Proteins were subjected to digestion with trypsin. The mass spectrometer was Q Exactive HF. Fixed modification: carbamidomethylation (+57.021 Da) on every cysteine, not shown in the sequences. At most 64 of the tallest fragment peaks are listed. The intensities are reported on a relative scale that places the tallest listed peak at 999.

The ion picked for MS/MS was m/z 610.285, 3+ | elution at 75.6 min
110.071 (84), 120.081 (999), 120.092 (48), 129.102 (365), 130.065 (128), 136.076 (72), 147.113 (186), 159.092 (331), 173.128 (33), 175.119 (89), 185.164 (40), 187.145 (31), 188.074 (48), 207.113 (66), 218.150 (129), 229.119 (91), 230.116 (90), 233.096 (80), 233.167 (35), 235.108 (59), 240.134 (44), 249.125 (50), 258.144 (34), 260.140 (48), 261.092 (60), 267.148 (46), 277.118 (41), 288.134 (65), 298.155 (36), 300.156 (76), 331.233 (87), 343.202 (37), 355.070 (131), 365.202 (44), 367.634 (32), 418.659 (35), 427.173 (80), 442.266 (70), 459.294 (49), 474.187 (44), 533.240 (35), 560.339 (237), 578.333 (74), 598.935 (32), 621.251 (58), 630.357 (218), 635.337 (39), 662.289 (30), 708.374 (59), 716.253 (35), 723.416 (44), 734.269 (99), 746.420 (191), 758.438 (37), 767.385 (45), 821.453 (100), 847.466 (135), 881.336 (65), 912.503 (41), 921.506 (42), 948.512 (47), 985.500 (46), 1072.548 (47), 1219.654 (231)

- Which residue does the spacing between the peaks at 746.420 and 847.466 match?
  The observed gap, 101.046, agrees with the residue mass of threonine (T), 101.048.

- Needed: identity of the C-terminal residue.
  Lysine, written K.

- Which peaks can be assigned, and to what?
  147.113 [y1] | 218.150 [y2] | 331.233 [y3] | 459.294 [y4] | 560.339 [y5] | 746.420 [y6] | 847.466 [y7] | 948.512 [y8] | 261.092 [b2] | 734.269 [b6] | 367.634 [b6(2+)] | 881.336 [b7] | 129.102 [y1-H2O] | 442.266 [y4-NH3] | 365.202 [y6-NH3(2+)] | 716.253 [b6-H2O] | 233.096 [a2] | 230.116 [TQ internal] | 240.134 [EK-H2O internal] | 249.125 [FT internal] | 258.144 [EK internal] | 260.140 [TW-CO internal] | 288.134 [TW internal] | 120.081 [imm F] | 159.092 [imm W]

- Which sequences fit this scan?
  - MEKDDDFTTWTQLAK	99%

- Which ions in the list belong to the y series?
  y1, y2, y3, y4, y5, y6, y7 and y8.

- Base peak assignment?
  That's imm F at m/z 120.081, in other words the immonium ion of phenylalanine.